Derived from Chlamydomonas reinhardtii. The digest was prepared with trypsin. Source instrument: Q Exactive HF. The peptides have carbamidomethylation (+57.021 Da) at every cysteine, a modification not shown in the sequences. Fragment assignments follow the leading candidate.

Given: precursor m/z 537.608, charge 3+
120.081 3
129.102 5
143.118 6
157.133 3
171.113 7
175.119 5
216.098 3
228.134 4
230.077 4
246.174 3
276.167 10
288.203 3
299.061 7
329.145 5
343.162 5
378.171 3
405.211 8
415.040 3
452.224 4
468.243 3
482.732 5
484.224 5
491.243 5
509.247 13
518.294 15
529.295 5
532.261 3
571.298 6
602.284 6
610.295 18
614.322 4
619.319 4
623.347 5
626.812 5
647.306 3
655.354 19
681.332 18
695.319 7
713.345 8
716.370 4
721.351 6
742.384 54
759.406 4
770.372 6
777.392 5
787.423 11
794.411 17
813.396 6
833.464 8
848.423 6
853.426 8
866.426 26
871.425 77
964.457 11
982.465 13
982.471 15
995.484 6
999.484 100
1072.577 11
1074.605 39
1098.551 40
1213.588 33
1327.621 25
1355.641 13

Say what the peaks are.
143.12 a2 | 171.11 b2 | 175.12 y1 | 228.13 int(LN) | 230.08 int(ND) | 276.17 y2 | 329.15 int(NDV) | 343.16 int(LND) | 405.21 y3 | 491.24 y8-H2O 2+ | 518.29 y4 | 655.35 y5 | 742.38 y6 | 853.43 y7-H2O | 871.43 y7 | 982.47 y8-NH3 | 999.48 y8 | 1098.55 y9 | 1213.59 y10 | 1327.62 y11

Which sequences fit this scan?
VALNDVQESHLETR, probability 99%

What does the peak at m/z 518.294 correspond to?
The peak at m/z 518.294 is the ion y4, which here means the last 4 residues (LETR), charge 1+.